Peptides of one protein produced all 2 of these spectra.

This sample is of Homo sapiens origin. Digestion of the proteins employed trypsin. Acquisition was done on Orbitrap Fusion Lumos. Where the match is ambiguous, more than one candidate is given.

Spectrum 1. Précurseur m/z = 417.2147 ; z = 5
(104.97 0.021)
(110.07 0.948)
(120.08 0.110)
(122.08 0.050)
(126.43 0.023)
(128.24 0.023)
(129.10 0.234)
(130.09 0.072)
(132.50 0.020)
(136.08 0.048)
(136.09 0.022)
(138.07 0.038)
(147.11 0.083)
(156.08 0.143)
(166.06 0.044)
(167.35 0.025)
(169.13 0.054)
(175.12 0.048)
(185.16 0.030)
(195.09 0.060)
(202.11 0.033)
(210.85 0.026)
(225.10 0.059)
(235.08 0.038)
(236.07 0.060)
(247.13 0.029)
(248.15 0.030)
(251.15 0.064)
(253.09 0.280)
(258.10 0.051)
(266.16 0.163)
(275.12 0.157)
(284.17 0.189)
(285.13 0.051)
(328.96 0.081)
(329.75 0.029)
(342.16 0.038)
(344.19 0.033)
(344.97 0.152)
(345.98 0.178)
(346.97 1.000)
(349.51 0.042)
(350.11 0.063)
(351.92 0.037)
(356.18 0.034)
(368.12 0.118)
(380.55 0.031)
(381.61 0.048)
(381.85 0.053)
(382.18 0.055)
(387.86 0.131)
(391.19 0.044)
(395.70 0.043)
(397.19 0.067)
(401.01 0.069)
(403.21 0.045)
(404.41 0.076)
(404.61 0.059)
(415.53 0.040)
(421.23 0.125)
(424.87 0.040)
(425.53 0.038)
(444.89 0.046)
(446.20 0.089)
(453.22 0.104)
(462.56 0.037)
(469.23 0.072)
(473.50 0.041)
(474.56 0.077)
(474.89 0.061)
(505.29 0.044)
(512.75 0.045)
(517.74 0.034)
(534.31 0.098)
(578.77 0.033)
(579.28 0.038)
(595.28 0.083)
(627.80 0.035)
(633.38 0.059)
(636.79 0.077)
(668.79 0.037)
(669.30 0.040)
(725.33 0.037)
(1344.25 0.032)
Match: DHDKSKGHFHM[Oxidation]IVIHHK
How sure: 0.99
What each peak is:
110.07 → H immonium
253.09 → b2
129.10 → y1-H2O
284.17 → y2
266.16 → y2-H2O
421.23 → y3
368.12 → b3
120.08 → F immonium
534.31 → y4
446.20 → b11(3+)
147.11 → y1
595.28 → b10(2+)
404.41 → p-CH4SO(5+)
130.09 → y1-NH3
397.19 → b10(3+)
350.11 → b3-H2O
195.09 → b5(3+)
404.61 → p-CH4SO(5+)+i
633.38 → y5
225.10 → a2
235.08 → b2-H2O
725.33 → b12(2+)
668.79 → b11(2+)
356.18 → b6(2+)
517.74 → b9-H2O(2+)
344.19 → y8(3+)

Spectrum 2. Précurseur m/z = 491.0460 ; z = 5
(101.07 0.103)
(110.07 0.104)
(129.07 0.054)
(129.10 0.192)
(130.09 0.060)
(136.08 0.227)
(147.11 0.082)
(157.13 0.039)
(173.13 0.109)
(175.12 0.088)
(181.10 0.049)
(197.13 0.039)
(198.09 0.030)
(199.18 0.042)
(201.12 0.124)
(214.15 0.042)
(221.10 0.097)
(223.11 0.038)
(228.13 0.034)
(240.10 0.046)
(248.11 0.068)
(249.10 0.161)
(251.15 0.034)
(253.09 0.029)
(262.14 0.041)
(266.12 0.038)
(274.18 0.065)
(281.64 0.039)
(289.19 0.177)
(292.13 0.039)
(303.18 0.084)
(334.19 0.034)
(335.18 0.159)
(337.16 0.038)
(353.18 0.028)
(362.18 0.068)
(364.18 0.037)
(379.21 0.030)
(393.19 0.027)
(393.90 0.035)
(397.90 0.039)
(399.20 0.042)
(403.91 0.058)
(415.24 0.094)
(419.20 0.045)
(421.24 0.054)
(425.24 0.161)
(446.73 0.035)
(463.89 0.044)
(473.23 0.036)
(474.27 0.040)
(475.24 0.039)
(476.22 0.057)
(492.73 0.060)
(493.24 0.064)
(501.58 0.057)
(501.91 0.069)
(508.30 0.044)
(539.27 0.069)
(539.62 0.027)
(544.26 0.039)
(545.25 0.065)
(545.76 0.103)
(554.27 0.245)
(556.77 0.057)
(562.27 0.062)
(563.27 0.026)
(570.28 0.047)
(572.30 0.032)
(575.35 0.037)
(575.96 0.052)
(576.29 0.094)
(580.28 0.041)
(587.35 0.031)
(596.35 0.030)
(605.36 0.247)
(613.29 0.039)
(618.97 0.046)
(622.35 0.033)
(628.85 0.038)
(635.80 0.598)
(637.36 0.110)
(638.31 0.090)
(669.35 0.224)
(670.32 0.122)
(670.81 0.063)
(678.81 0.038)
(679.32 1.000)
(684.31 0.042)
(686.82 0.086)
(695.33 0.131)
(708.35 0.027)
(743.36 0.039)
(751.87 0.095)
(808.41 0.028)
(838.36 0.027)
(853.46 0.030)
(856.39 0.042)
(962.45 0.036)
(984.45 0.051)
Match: QHLGGSQQLLNYKQEGRDHDK
How sure: 0.99
What each peak is:
136.08 → Y immonium
129.10 → y1-H2O
249.10 → b2-NH3
695.33 → y11(2+)
670.32 → y5
110.07 → H immonium
101.07 → a1
751.87 → y12(2+)
638.31 → y10(2+)
686.82 → y11-NH3(2+)
147.11 → y1
539.27 → y13(3+)
501.91 → y12(3+)+i
362.18 → b3-NH3
248.11 → b2-H2O
493.24 → b5
562.27 → b6-H2O
130.09 → y1-NH3
492.73 → y8(2+)
556.77 → y9(2+)
476.22 → b5-NH3
501.58 → y12(3+)
984.45 → y8
419.20 → b4-NH3
463.89 → y11(3+)
399.20 → y3
856.39 → y7
262.14 → y2
580.28 → b6
475.24 → b9(2+)
743.36 → y12-NH3(2+)
281.64 → b6-H2O(2+)
266.12 → b2
364.18 → y6(2+)
228.13 → internal LGG
379.21 → b3
808.41 → y13(2+)
708.35 → b7

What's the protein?
Semenogelin-2 (SEMG2, Q02383).

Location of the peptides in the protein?
QHLGGSQQLLNYKQEGRDHDK (98-118), DHDKSKGHFHMIVIHHK (115-131).

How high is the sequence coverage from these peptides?
Together they cover 34 out of 582 residues (6%).